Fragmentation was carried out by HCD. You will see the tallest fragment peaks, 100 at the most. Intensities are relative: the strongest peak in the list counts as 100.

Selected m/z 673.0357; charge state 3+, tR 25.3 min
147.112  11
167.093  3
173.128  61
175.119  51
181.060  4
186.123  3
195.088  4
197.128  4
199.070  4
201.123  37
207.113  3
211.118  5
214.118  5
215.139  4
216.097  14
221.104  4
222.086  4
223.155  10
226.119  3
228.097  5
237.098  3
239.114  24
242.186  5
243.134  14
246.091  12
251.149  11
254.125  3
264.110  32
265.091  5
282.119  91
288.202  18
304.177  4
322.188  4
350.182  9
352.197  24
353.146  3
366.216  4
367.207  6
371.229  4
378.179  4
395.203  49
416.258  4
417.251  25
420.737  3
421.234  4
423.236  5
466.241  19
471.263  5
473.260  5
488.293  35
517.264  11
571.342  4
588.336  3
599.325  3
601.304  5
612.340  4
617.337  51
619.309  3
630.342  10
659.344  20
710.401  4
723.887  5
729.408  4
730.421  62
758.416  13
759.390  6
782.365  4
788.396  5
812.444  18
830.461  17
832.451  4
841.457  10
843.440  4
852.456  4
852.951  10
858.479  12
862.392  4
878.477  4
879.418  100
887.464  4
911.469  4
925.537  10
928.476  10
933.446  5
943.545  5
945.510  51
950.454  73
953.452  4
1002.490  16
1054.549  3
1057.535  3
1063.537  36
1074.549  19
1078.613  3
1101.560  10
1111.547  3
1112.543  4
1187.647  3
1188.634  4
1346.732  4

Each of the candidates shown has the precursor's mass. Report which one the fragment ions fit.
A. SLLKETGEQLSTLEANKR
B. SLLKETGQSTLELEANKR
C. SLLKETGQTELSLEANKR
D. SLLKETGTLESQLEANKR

Best fit: D
b and y ions with a match: 11 for A, 11 for B, 11 for C and 18 for D.

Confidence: very high, 99%
Peak annotations:
ion	m/z
a2	173.13
y1	175.12
b2	201.12
int LKE	371.23
y3	417.25
y7-H2O 2+	420.74
y7-NH3 2+	421.23
y4-NH3	471.26
y8 2+	473.26
y4	488.29
b5	571.34
y5-H2O	599.33
y5	617.34
y13 2+	723.89
b7	729.41
y6	730.42
y14 2+	788.40
b8-H2O	812.44
b8	830.46
y7-NH3	841.46
y15-H2O 2+	843.44
y15 2+	852.46
y7	858.48
b9-H2O	925.54
y8-NH3	928.48
b9	943.55
y8	945.51
y9-NH3	1057.54
y9	1074.55
y10	1187.65